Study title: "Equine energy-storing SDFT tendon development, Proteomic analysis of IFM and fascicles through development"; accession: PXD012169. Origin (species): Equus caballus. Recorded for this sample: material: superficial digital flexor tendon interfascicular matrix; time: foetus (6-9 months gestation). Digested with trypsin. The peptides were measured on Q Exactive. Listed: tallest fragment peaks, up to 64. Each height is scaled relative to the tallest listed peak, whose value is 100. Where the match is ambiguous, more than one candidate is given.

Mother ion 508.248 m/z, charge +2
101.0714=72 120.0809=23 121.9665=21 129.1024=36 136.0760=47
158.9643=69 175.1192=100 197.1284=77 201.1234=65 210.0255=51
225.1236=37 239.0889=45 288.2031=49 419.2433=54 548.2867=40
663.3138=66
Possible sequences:
  (-17.03)-QLQDEMLR	99%
PTMs: cyclisation to pyroglutamate on the N-terminus | Chemical formula: C42H70N12O15S | Explained intensity: 58% | Bonds covered: 6 of 7 | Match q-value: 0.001 | Protein: Prelamin-A/C (LMNA, A0A9L0RWC4) | Position in protein: 209-216 | Residues whose order the peaks leave open: Q1-L2
Peak labels:
101.0714 → imm. Q
175.1192 → y1
197.1284 → a2
225.1236 → b2
288.2031 → y2
419.2433 → y3
548.2867 → y4
663.3138 → y5